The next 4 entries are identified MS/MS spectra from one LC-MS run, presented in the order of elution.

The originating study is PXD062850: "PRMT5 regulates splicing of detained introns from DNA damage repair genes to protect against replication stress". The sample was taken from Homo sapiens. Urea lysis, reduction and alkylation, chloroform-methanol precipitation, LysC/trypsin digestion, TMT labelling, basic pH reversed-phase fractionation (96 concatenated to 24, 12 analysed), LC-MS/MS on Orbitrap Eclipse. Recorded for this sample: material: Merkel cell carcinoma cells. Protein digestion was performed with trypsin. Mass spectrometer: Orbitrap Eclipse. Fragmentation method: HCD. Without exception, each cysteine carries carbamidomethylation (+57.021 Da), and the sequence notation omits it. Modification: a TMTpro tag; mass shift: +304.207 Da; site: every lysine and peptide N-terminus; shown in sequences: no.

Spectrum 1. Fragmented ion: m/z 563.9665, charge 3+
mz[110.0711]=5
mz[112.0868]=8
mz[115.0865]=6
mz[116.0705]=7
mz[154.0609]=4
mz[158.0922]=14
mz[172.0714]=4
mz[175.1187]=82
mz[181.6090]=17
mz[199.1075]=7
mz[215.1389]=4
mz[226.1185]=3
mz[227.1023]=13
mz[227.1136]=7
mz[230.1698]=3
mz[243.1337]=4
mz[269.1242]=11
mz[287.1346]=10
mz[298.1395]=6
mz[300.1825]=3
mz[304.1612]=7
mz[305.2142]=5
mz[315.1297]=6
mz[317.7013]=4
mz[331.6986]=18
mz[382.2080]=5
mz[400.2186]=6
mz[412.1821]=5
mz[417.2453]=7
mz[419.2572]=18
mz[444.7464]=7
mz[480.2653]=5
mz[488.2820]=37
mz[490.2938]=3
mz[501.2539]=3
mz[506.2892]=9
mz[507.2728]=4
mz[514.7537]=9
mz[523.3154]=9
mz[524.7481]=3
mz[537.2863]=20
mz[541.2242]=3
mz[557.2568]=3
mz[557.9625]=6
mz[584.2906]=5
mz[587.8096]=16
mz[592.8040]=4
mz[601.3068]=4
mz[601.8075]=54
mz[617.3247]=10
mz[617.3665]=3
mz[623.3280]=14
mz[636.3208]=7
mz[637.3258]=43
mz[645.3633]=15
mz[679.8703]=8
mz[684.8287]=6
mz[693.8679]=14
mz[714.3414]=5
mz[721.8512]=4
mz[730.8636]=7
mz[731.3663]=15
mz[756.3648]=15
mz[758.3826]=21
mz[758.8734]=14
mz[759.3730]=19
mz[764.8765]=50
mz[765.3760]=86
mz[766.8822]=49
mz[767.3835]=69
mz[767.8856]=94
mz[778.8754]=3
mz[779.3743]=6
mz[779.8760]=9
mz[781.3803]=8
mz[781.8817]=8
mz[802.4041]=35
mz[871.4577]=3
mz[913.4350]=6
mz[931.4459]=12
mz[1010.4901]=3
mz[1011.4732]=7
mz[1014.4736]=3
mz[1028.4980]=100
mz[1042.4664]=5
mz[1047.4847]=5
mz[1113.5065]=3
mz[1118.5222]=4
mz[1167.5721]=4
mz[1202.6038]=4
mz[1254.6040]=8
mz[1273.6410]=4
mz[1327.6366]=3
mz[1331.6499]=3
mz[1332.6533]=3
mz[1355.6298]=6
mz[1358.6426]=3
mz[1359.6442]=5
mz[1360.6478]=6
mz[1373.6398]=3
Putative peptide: NSRPEANEALER
Assignment confidence: 99%
Modified residues: only the fixed ones; Theoretical neutral mass: 1688.8767 Da; Error: +0.6 ppm
Peak labels:
| m/z | ion |
|---|---|
| 175.12 | y1 |
| 304.16 | y2 |
| 417.25 | y3 |
| 488.28 | y4 |
| 617.32 | y5 |
| 731.37 | y6 |
| 802.40 | y7 |
| 931.45 | y8 |
| 1028.50 | y9 |
| 514.75 | y9++ |
| 592.80 | y10++ |
| 636.32 | y11++ |
| 419.26 | b1 |
| 506.29 | b2 |
| 331.70 | b3++ |
| 444.75 | b5++ |
| 480.27 | b6++ |
| 537.29 | b7++ |
| 1202.60 | b8 |
| 601.81 | b8++ |
| 1273.64 | b9 |
| 637.33 | b9++ |
| 693.87 | b10++ |
| 758.38 | b11++ |
| 158.09 | y1-NH3 |
| 287.13 | y2-NH3 |
| 400.22 | y3-NH3 |
| 714.34 | y6-NH3 |
| 913.44 | y8-H2O |
| 1010.49 | y9-H2O |
| 1011.47 | y9-NH3 |
| 1167.57 | y10-NH3 |
| 584.29 | y10-NH3++ |
| 1254.60 | y11-NH3 |
| 645.36 | b3-NH3 |
| 871.46 | b5-NH3 |
| 557.96 | precursor-H2O+++ |
| 199.11 | internal PE-CO |
| 215.14 | internal LE-CO |
| 227.10 | internal PE |
| 243.13 | internal LE |
| 298.14 | internal PEA |
| 315.13 | internal EAN |
| 412.18 | internal PEAN |
| 541.22 | internal PEANE |
| 112.09 | imm(R-NH3) |
| 305.21 | tag ion |

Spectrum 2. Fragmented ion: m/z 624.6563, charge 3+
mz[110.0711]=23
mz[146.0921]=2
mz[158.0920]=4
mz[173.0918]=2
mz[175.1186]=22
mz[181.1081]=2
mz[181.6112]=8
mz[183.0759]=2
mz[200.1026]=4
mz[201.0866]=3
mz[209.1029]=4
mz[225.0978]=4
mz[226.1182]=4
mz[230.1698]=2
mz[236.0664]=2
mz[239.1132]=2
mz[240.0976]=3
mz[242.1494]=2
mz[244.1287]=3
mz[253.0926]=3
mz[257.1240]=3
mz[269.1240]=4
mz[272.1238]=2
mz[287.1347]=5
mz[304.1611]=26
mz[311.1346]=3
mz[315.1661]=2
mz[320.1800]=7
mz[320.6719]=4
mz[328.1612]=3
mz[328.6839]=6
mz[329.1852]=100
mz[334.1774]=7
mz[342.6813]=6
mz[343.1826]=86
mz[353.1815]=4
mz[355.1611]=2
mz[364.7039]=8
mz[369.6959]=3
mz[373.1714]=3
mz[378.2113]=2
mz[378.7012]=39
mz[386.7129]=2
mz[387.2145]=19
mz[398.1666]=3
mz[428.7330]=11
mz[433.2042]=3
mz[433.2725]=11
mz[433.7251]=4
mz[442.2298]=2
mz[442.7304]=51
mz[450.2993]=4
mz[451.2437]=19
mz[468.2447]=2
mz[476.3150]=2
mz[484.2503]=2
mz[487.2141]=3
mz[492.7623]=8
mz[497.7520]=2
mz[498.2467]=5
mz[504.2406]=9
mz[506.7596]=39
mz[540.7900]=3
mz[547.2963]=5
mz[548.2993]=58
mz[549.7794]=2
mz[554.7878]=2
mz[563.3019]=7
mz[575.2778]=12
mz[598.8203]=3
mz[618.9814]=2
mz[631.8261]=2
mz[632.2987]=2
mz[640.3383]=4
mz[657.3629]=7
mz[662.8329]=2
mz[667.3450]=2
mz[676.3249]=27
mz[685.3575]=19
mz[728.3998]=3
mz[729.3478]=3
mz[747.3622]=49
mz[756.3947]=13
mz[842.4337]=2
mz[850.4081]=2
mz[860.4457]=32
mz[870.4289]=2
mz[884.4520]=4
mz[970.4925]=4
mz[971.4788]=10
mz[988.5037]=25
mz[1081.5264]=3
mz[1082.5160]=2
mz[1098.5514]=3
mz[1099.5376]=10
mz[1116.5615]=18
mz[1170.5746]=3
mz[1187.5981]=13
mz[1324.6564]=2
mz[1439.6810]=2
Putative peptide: QDHAQQLATAAEER
Assignment confidence: 99%
Modified residues: only the fixed ones; Theoretical neutral mass: 1870.9458 Da; Error: +0.7 ppm
Peak labels:
| m/z | ion |
|---|---|
| 175.12 | y1 |
| 304.16 | y2 |
| 433.20 | y3 |
| 504.24 | y4 |
| 575.28 | y5 |
| 676.32 | y6 |
| 747.36 | y7 |
| 860.45 | y8 |
| 988.50 | y9 |
| 1116.56 | y10 |
| 1187.60 | y11 |
| 1324.66 | y12 |
| 662.83 | y12++ |
| 1439.68 | y13 |
| 433.27 | b1 |
| 548.30 | b2 |
| 685.36 | b3 |
| 343.18 | b3++ |
| 756.39 | b4 |
| 378.70 | b4++ |
| 884.45 | b5 |
| 442.73 | b5++ |
| 506.76 | b6++ |
| 563.30 | b7++ |
| 598.82 | b8++ |
| 158.09 | y1-NH3 |
| 287.13 | y2-NH3 |
| 487.21 | y4-NH3 |
| 729.35 | y7-H2O |
| 842.43 | y8-H2O |
| 970.49 | y9-H2O |
| 971.48 | y9-NH3 |
| 1098.55 | y10-H2O |
| 1099.54 | y10-NH3 |
| 549.78 | y10-H2O++ |
| 1170.57 | y11-NH3 |
| 667.35 | b3-H2O |
| 334.18 | b3-H2O++ |
| 369.70 | b4-H2O++ |
| 433.73 | b5-H2O++ |
| 497.75 | b6-H2O++ |
| 498.25 | b6-NH3++ |
| 554.79 | b7-NH3++ |
| 640.34 | b9-H2O++ |
| 657.36 | a3 |
| 728.40 | a4 |
| 618.98 | precursor-NH3+++ |
| 173.09 | internal AT |
| 181.11 | internal HA-CO |
| 183.08 | internal AE-H2O |
| 200.10 | internal AQ |
| 201.09 | internal AE |
| 209.10 | internal HA |
| 225.10 | internal DH-CO |
| 226.12 | internal ATA-H2O |
| 242.15 | internal QL |
| 244.13 | internal ATA |
| 253.09 | internal DH |
| 257.12 | internal QQ |
| 272.12 | internal AAE |
| 315.17 | internal ATAA |
| 328.16 | internal AQQ |
| 373.17 | internal TAAE |
| 110.07 | imm(H) |

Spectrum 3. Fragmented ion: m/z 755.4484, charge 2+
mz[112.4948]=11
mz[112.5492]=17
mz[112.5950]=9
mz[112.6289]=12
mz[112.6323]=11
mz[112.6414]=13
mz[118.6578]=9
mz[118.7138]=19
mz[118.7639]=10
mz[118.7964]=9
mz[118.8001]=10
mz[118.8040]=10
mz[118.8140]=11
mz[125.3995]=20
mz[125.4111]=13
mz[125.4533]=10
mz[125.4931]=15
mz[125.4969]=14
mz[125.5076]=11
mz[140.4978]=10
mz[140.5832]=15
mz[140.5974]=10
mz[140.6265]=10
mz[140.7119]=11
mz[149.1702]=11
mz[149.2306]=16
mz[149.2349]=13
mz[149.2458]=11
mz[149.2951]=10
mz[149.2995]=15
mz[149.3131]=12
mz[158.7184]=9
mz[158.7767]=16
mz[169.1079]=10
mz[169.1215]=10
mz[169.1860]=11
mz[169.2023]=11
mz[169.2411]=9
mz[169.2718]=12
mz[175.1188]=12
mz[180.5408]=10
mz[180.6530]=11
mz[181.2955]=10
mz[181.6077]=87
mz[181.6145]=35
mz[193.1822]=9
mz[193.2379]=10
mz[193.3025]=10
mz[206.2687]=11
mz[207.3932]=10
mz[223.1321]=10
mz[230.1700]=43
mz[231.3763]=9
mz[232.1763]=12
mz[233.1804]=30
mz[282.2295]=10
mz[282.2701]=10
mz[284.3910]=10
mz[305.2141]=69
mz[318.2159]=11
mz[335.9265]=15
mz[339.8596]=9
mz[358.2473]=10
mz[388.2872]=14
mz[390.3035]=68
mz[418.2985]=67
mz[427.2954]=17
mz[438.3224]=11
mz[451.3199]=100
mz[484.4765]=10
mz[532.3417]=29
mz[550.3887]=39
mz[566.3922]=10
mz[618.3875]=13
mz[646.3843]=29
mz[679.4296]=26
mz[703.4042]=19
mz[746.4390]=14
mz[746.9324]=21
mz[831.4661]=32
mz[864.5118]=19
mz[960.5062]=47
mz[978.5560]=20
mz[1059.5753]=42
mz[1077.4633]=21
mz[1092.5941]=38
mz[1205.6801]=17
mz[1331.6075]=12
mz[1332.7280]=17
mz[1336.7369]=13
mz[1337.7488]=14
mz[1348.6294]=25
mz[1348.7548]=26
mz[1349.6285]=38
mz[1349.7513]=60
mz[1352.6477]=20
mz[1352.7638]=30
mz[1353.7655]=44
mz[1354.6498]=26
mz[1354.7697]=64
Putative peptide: INNGQEVK
Assignment confidence: 99%
Modified residues: only the fixed ones; Theoretical neutral mass: 1508.8808 Da; Error: +1.0 ppm
Peak labels:
| m/z | ion |
|---|---|
| 451.32 | y1 |
| 550.39 | y2 |
| 679.43 | y3 |
| 864.51 | y5 |
| 978.56 | y6 |
| 1092.59 | y7 |
| 418.30 | b1 |
| 532.34 | b2 |
| 646.38 | b3 |
| 703.40 | b4 |
| 831.47 | b5 |
| 960.51 | b6 |
| 1059.58 | b7 |
| 390.30 | a1 |
| 618.39 | a3 |
| 746.44 | precursor-H2O++ |
| 746.93 | precursor-NH3++ |
| 305.21 | tag ion |

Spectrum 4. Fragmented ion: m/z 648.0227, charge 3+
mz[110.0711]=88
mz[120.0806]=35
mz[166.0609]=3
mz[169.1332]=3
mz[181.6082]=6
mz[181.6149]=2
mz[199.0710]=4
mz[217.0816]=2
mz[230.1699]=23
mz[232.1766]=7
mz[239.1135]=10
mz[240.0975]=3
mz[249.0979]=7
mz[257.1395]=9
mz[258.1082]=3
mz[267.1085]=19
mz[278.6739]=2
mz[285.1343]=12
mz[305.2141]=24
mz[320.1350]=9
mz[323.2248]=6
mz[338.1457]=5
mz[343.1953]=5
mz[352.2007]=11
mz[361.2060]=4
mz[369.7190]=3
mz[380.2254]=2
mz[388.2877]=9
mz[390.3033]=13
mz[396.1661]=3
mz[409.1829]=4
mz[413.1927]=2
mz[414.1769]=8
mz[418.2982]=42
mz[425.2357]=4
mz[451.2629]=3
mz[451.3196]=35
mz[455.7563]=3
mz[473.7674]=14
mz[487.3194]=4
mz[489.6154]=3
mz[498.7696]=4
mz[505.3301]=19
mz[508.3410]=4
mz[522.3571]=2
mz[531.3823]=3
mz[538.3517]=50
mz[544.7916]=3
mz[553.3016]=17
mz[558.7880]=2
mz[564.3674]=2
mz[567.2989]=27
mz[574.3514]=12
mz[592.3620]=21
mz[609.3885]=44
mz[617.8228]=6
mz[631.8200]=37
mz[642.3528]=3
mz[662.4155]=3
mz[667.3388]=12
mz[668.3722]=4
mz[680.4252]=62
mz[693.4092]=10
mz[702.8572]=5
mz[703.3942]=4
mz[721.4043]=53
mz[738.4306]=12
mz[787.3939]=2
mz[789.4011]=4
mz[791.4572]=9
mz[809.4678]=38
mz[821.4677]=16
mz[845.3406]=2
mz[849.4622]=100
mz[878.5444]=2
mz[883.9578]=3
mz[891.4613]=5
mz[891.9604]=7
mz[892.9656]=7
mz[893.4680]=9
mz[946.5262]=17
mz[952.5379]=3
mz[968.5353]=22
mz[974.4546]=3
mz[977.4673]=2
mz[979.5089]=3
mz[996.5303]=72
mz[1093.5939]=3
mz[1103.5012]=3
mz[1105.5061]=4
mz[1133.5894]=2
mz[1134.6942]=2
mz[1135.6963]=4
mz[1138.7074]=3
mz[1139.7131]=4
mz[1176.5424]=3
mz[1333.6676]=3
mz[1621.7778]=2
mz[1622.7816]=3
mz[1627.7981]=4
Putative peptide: LSSEQFHEAASK
Assignment confidence: 99%
Modified residues: only the fixed ones; Theoretical neutral mass: 1941.0453 Da; Error: +0.5 ppm
Peak labels:
| m/z | ion |
|---|---|
| 451.32 | y1 |
| 538.35 | y2 |
| 609.39 | y3 |
| 680.43 | y4 |
| 809.47 | y5 |
| 946.53 | y6 |
| 473.77 | y6++ |
| 1093.59 | y7 |
| 418.30 | b1 |
| 505.33 | b2 |
| 592.36 | b3 |
| 721.40 | b4 |
| 849.46 | b5 |
| 996.53 | b6 |
| 1133.59 | b7 |
| 567.30 | b7++ |
| 631.82 | b8++ |
| 1333.67 | b9 |
| 667.34 | b9++ |
| 702.86 | b10++ |
| 662.42 | y4-H2O |
| 791.46 | y5-H2O |
| 487.32 | b2-H2O |
| 574.35 | b3-H2O |
| 703.39 | b4-H2O |
| 979.51 | b6-NH3 |
| 558.79 | b7-NH3++ |
| 390.30 | a1 |
| 564.37 | a3 |
| 693.41 | a4 |
| 821.47 | a5 |
| 968.54 | a6 |
| 642.35 | precursor-NH3+++ |
| 199.07 | internal SE-H2O |
| 217.08 | internal SE |
| 239.11 | internal HE-CO |
| 240.10 | internal EQ-H2O |
| 249.10 | internal HE-H2O |
| 257.14 | internal FH-CO |
| 258.11 | internal EQ |
| 267.11 | internal HE |
| 285.13 | internal FH |
| 320.14 | internal HEA-H2O |
| 338.15 | internal HEA |
| 396.17 | internal FHE-H2O |
| 409.18 | internal HEAA |
| 413.19 | internal QFH |
| 414.18 | internal FHE |
| 110.07 | imm(H) |
| 120.08 | imm(F) |
| 305.21 | tag ion |